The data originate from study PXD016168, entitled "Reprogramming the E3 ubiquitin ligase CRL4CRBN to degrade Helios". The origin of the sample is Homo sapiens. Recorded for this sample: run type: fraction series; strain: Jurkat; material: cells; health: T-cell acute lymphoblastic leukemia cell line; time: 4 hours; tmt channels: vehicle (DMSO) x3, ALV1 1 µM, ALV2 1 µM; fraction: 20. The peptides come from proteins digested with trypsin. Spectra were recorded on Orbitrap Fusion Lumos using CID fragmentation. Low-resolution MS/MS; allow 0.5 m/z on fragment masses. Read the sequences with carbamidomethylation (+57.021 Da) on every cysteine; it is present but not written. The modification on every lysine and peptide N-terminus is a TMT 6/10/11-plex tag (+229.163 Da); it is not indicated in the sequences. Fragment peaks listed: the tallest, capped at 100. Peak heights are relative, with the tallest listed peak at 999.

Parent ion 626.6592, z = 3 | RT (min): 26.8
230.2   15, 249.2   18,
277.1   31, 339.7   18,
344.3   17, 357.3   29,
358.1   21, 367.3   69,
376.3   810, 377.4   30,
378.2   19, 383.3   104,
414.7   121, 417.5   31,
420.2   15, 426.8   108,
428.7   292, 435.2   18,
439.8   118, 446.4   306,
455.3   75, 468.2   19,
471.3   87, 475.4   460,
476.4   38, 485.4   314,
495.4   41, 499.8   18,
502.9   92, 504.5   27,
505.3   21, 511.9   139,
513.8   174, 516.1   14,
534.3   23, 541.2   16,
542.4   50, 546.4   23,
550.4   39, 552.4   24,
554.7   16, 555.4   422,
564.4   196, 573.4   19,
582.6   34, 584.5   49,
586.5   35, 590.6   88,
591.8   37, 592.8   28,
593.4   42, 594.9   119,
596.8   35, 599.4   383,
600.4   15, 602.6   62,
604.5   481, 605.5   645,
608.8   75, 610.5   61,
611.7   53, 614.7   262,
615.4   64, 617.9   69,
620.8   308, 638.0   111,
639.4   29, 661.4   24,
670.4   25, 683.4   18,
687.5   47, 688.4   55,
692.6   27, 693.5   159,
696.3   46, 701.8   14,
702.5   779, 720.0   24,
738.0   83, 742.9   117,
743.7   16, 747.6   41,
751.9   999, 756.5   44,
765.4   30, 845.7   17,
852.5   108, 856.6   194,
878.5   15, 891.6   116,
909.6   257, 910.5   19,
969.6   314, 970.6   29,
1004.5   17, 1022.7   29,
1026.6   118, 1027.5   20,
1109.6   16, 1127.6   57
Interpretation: HGAGSGCLGTM[+15.9949]EVK (firm, 99%)
Formula: C72[13C]8H134N20[15N]2O25S2
Calculated monoisotopic mass: 1876.9541 Da
Precursor mass error: +0.9 ppm
Matched intensity: 64%
Species: Homo sapiens
Precursor neutral mass: 1876.956 Da
Residues the ladder does not order: G2-A3
Fragment assignments: 367.3 = b1; 376.3 = y1; 377.4 = y1 M+1; 426.8 = y5++; 428.7 = b7++; 455.3 = y6++; 475.4 = y2; 485.4 = b8++; 495.4 = b3; 502.9 = y7-H2O++; 511.9 = y7++; 513.8 = b9++; 552.4 = b4; 555.4 = b10-H2O++; 564.4 = b10++; 586.5 = y3-H2O; 604.5 = y3; 638.0 = b11++; 639.4 = b5; 692.6 = y11++; 693.5 = b12-H2O++; 696.3 = b6; 702.5 = b12++; 742.9 = b13-H2O++; 751.9 = b13++; 756.5 = y13++; 852.5 = y5; 856.6 = b7; 891.6 = y6-H2O; 909.6 = y6; 910.5 = y6 M+1; 969.6 = b8; 970.6 = b8 M+1; 1022.7 = y7; 1026.6 = b9; 1027.5 = b9 M+1; 1127.6 = b10